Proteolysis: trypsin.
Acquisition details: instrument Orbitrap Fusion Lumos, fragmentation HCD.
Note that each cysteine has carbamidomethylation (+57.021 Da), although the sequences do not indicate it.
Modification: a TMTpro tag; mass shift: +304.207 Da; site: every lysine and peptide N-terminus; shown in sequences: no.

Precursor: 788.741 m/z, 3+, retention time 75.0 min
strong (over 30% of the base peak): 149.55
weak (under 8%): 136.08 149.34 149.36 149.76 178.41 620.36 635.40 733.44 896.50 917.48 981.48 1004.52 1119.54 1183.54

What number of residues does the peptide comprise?
Its length is 18 residues.

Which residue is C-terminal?
R = arginine.

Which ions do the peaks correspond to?
  136.08 Imm-Y
  620.36 b3
  733.44 b4
  896.50 b5
  917.48 y8-CH4SO
  981.48 y8
  1004.52 y9-CH4SO
  1119.54 y10-CH4SO
  1183.54 y10

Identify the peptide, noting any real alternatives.
DSIIYLTADSPNVM[Oxidation]TTFR, very likely

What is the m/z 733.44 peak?
At m/z 733.44 the ion is b4, which denotes the first 4 residues (DSII), charge 1+.

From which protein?
tRNA methyltransferase 10 homolog C (TRMT10C, Q7L0Y3), residues 285 to 302.